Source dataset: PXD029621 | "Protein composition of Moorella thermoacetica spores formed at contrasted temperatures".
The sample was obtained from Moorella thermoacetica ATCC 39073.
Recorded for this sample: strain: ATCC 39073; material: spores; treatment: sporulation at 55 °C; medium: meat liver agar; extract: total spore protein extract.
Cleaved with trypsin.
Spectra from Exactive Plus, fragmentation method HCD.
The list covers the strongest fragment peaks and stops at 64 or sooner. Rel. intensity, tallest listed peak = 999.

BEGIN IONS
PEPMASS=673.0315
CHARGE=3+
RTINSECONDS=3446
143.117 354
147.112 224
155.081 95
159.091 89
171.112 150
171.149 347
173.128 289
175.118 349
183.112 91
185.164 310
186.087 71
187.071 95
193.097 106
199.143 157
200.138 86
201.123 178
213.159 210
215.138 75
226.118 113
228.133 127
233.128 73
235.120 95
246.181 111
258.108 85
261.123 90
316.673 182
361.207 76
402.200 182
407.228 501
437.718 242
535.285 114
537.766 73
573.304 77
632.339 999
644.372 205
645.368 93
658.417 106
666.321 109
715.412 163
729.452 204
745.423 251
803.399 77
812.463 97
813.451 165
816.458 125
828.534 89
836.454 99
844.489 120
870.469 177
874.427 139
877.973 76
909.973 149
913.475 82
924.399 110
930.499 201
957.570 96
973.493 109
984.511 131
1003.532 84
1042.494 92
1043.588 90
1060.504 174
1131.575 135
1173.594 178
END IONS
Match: VVM(+15.99)DGRDIGTLVLPGAPYK [99%]
Intensity explained: 37%
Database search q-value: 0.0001
Peak identities:
y1: 147.112
y3: 407.228
y5: 535.285
y6: 632.339
y6^2: 316.673
y7: 745.423
y8: 844.489
y9: 957.570
y16^2: 836.454
y17^2: 909.973
b2: 199.143
b10: 1060.504
b11: 1173.594
y17-64^2: 877.973
b10-18: 1042.494
a2: 171.149
int(PGA): 226.118